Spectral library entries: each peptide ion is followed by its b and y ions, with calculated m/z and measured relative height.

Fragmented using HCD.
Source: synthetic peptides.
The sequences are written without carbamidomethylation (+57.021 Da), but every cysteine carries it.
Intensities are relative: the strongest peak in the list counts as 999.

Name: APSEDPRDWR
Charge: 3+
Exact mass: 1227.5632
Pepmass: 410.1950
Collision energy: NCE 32
m=365.193 h=999 = y5++
m=361.198 h=500 = y2
m=175.119 h=80 = y1
m=500.199 h=50 = b5
m=530.744 h=50 = y8++
m=169.097 h=40 = b2
m=476.225 h=30 = y3
m=579.270 h=30 = y9++
m=256.129 h=10 = b3
//

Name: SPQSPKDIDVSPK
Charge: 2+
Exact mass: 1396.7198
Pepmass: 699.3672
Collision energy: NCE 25
m=430.266 h=999 = y4
m=968.468 h=989 = b9
m=244.166 h=819 = y2
m=1154.569 h=659 = b11
m=998.552 h=509 = y9
m=607.325 h=330 = y11++
m=655.851 h=290 = y12++
m=331.198 h=280 = y3
m=1085.584 h=260 = y10
m=400.183 h=230 = b4
m=1067.537 h=210 = b10
m=658.377 h=140 = y6
m=740.357 h=120 = b7
m=543.295 h=110 = y10++
m=185.092 h=80 = b2
m=147.113 h=70 = y1
m=773.404 h=70 = y7
m=1213.642 h=70 = y11
m=313.151 h=60 = b3
m=626.314 h=60 = b12++
m=853.441 h=50 = b8
m=499.779 h=40 = y9++
m=901.499 h=40 = y8
m=497.235 h=30 = b5
m=625.330 h=20 = b6
//

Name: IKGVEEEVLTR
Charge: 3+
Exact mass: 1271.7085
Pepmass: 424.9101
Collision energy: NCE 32
m=389.251 h=999 = y3
m=488.319 h=470 = y4
m=276.167 h=430 = y2
m=175.119 h=260 = y1
m=617.362 h=140 = y5
m=785.404 h=90 = b7
m=656.361 h=70 = b6
m=242.186 h=50 = b2
m=527.319 h=50 = b5
m=746.404 h=40 = y6
m=195.129 h=30 = y3++
m=580.320 h=30 = y10++
m=244.663 h=20 = y4++
m=299.208 h=20 = b3
m=398.276 h=20 = b4
m=875.447 h=10 = y7
m=884.472 h=10 = b8
m=1031.537 h=10 = y9
//

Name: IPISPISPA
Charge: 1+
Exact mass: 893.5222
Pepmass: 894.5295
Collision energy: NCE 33
m=274.140 h=999 = y3
m=411.260 h=819 = b4
m=484.277 h=619 = y5
m=211.144 h=609 = b2
m=187.108 h=569 = y2
m=508.313 h=350 = b5
m=708.429 h=350 = b7
m=571.309 h=300 = y6
m=621.397 h=290 = b6
m=781.445 h=170 = y8
m=324.228 h=100 = b3
//

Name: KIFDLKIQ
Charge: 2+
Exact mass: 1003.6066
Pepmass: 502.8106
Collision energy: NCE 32
m=617.366 h=999 = b5
m=763.435 h=828 = y6
m=242.186 h=542 = b2
m=147.076 h=514 = y1
m=504.282 h=428 = b4
m=501.340 h=314 = y4
m=260.160 h=285 = y2
m=388.255 h=285 = y3
m=876.519 h=257 = y7
m=616.366 h=200 = y5
m=745.461 h=200 = b6
m=858.545 h=143 = b7
m=389.255 h=114 = b3
//

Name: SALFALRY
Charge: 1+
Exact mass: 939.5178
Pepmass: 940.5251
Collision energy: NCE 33
m=272.160 h=999 = b3
m=490.266 h=849 = b5
m=759.451 h=789 = b7
m=419.229 h=609 = b4
m=603.350 h=270 = b6
m=338.182 h=170 = y2
m=522.303 h=150 = y4
m=669.372 h=140 = y5
m=159.076 h=110 = b2
m=451.266 h=110 = y3
m=782.456 h=80 = y6
//

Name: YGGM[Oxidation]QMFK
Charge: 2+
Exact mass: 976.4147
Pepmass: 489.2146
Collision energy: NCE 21
m=814.359 h=999 = y7
m=757.337 h=555 = y6
m=221.092 h=444 = b2
m=147.113 h=166 = y1
m=294.181 h=166 = y2
m=278.114 h=111 = b3
m=407.683 h=55 = y7++
m=684.248 h=55 = b6
m=700.316 h=55 = y5
m=831.316 h=55 = b7
//

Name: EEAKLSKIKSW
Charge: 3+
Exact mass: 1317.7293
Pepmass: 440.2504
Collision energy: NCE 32
m=557.827 h=999 = b10++
m=420.224 h=956 = y3
m=533.308 h=912 = y4
m=530.829 h=782 = y9++
m=292.129 h=673 = y2
m=748.435 h=586 = y6
m=205.097 h=543 = y1
m=495.311 h=434 = y8++
m=861.519 h=391 = y7
m=431.263 h=326 = y7++
m=661.403 h=326 = y5
m=374.721 h=174 = y6++
m=259.092 h=152 = b2
m=331.205 h=130 = y5++
m=595.351 h=130 = y10++
m=267.158 h=109 = y4++
m=514.311 h=65 = b9++
m=571.309 h=43 = b5
m=899.520 h=43 = b8
//

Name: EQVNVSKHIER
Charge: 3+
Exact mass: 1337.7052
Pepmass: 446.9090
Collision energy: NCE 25
m=541.309 h=999 = y9++
m=491.775 h=863 = y8++
m=385.219 h=340 = y6++
m=434.754 h=295 = y7++
m=554.305 h=204 = y4
m=277.656 h=114 = y4++
m=417.246 h=114 = y3
m=175.119 h=91 = y1
m=258.108 h=91 = b2
m=769.432 h=91 = y6
m=304.162 h=45 = y2
m=341.703 h=45 = y5++
m=605.339 h=45 = y10++
m=682.399 h=23 = y5
//

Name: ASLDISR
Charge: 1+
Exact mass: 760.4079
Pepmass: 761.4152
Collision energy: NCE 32
m=375.235 h=999 = y3
m=387.187 h=470 = b4
m=175.119 h=280 = y1
m=159.076 h=70 = b2
m=262.151 h=70 = y2
m=490.262 h=60 = y4
m=500.271 h=60 = b5
//